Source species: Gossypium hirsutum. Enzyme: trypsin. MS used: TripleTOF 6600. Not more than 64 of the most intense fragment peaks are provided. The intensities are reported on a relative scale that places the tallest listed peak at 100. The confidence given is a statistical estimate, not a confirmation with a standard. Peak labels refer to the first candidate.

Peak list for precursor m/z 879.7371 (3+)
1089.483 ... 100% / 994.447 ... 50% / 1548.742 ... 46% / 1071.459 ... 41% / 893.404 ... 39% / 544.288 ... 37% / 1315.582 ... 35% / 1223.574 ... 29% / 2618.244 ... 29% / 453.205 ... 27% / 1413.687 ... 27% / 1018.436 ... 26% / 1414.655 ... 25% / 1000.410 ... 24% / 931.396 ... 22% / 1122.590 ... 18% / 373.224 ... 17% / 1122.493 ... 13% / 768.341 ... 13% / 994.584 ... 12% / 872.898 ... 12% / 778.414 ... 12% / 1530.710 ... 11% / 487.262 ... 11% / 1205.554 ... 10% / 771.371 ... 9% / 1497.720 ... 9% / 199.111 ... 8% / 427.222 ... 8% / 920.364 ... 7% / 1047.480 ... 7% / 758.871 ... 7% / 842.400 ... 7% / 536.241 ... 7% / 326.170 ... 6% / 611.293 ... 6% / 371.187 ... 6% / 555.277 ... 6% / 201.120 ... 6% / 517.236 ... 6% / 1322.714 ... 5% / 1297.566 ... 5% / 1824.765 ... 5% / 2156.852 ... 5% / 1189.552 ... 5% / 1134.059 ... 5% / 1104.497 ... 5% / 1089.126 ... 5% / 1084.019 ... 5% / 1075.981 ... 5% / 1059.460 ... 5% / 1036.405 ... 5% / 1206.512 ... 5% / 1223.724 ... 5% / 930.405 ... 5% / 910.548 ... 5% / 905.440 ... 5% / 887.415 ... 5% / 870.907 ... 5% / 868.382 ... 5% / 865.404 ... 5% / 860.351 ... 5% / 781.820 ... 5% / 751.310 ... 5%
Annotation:
y3: 373.224
y4: 487.262
y5: 544.288
y8: 893.404
y9: 994.447
y11: 1223.574
y14: 1548.742
b6: 768.341
b7: 931.396
b8: 1018.436
b9: 1089.483
b11: 1315.582
b12: 1414.655
b15++: 872.898
b16++: 930.405
b18++: 1047.480
b19++: 1075.981
y10-H2O: 1104.497
y11-H2O: 1205.554
y14-H2O: 1530.710
b6-NH3: 751.310
b8-H2O: 1000.410
b9-H2O: 1071.459
b9-H2O++: 536.241
b11-H2O: 1297.566
int(PT): 199.111
int(PEVT): 427.222
int(PEVTQ): 555.277
Matches: {"[Acetyl]-AHFQNQYSAPEVTQTDAYGNPTR": "99%"}
Modifications: acetylation on the N-terminus; Formula: C114H165N33O40; Theoretical neutral mass: 2636.1892 Da; Bond coverage: 12 of 22